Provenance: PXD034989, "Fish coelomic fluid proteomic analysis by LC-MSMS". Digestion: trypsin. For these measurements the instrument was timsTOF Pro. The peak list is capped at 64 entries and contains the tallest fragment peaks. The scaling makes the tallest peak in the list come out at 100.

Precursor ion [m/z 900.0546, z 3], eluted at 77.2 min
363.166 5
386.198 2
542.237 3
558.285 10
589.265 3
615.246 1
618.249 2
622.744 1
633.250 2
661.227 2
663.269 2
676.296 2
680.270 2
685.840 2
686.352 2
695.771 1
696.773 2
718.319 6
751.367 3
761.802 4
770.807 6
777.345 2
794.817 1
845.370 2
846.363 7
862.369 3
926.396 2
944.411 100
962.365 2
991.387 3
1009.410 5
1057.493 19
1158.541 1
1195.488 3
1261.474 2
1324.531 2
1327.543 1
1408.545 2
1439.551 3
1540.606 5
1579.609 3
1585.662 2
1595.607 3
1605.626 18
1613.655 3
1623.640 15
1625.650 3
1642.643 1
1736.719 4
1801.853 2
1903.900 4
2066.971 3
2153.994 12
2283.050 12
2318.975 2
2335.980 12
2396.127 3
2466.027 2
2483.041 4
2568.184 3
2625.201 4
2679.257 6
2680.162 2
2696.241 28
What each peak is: y5 (558.285) | y6 (718.319) | y8 (944.411) | y9 (1057.493) | y10 (1158.541) | y14 2+ (845.370) | y19 (2335.980) | y20 (2483.041) | b3 (363.166) | b5 (589.265) | b6 (676.296) | b7 (862.369) | b8 (1009.410) | b9 (1195.488) | b10 (1324.531) | b11 (1439.551) | b12 (1540.606) | y8-H2O (926.396) | y19-NH3 (2318.975) | y20-NH3 (2466.027) | b8-H2O (991.387) | b13-H2O (1623.640) | b14-H2O (1736.719)
Possible sequences:
  SQFPESWM[+15.9949]WEDTTLPEC[+57.0215]PAQDK: 0.99
Formula: C118H168N28O41S2
Share of listed intensity explained: 56%
Bond coverage: 14 of 21
Neutral mass: 2697.142 Da
Stretches of unproven order: S1-Q2, P4-E5, P15-E16, P18-K22